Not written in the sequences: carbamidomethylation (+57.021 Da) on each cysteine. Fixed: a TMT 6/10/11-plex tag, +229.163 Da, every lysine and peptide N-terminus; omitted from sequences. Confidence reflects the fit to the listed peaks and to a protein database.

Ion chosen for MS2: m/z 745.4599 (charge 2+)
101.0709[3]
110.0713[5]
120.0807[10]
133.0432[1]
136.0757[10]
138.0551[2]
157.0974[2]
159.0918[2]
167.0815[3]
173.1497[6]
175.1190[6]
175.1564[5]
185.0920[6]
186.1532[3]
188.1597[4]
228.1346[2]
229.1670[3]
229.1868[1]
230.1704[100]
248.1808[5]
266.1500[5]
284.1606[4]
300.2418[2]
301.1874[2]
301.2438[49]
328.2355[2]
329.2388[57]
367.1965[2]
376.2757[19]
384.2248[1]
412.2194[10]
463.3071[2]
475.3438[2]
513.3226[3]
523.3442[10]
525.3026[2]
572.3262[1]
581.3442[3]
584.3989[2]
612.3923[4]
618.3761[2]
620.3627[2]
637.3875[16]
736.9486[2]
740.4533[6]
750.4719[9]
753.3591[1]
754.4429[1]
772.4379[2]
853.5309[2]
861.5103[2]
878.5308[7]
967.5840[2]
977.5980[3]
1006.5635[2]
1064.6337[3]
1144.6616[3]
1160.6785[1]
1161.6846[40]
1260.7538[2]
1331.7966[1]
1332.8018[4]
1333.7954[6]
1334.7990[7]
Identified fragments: 376.2757 y1 | 523.3442 y2 | 637.3875 y3 | 750.4719 y4 | 878.5308 y5 | 977.5980 y6 | 1064.6337 y7 | 1161.6846 y8 | 581.3442 y8++ | 329.2388 b1 | 513.3226 b3 | 612.3923 b4 | 740.4533 b5 | 853.5309 b6 | 967.5840 b7 | 620.3627 y3-NH3 | 861.5103 y5-NH3 | 1144.6616 y8-NH3 | 301.2438 a1 | 584.3989 a4 | 736.9486 parent-NH3++ | 157.0974 internal-PS-CO | 167.0815 internal-PS-H2O | 185.0920 internal-PS | 228.1346 internal-VQ | 266.1500 internal-PSV-H2O | 284.1606 internal-PSV | 412.2194 internal-PSVQ | 525.3026 internal-PSVQI | 101.0709 Q immonium | 120.0807 F immonium | 230.1704 tag ion
Sequence: VPSVQINFK, 99%
PTMs: only the fixed ones
Elemental formula: C64[13C]8H118N14[15N]2O17
Monoisotopic mass: 1488.9070 Da
Error: -1.2 ppm
Matched intensity: 80%
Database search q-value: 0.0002
Protein match: Apolipoprotein B (APOB, A0A8I3S4D1)
Organism: Canis lupus
Precursor neutral mass: 1488.905 Da
Stretches of unproven order: none

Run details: The sample under study is from Canis lupus. The sample: material: serum. Digestion was done with trypsin. Instrument used: Q Exactive.